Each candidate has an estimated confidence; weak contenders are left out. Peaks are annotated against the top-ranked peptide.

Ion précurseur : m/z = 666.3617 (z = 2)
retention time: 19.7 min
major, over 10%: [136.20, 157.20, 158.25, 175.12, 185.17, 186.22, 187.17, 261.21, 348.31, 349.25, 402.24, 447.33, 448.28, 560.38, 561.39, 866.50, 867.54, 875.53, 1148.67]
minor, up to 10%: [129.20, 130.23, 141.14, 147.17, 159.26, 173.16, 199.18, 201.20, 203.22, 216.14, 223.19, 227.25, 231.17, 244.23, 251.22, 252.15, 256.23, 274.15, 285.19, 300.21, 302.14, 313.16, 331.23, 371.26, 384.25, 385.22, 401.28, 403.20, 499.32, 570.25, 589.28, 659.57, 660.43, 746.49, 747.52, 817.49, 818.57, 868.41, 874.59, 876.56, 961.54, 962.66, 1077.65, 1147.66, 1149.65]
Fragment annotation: 147.17 is y1+ | 261.21 is y3+ | 348.31 is y4+ | 447.33 is y5+ | 560.38 is y6+ | 659.57 is y7+ | 746.49 is y8+ | 817.49 is y9+ | 874.59 is y10+ | 961.54 is y11+ | 1147.66 is y13+ | 185.17 is b2+ | 256.23 is b3+ | 371.26 is b4+ | 129.20 is y1-H2O+ | 244.23 is y3-NH3+ | 331.23 is y4-NH3+ | 867.54 is b10-H2O+ | 157.20 is a2+ | 868.41 is b10-H2O+ M+1
First choice: AIADSGASVIVSGGK, 0.99
PTMs: none | Elemental formula: C56H98N16O21 | Precursor error: -0.3 ppm | Bonds covered: 12 of 14 | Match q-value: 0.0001 | Source protein: T-complex protein 1 subunit theta (551436, A0A7M7RAP2) | Residues: 282-296 | Species: Apis mellifera

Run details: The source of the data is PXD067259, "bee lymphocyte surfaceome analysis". The sample comes from Apis mellifera. Conditions of this sample: material: hemocytes; extract: cell-surface tryptic shaving peptides. The peptides result from digestion with trypsin. The fragmentation method was HCD, and the measurements were made on Orbitrap Exploris 240. Fragments were measured at unit resolution, so match them within 0.5 m/z.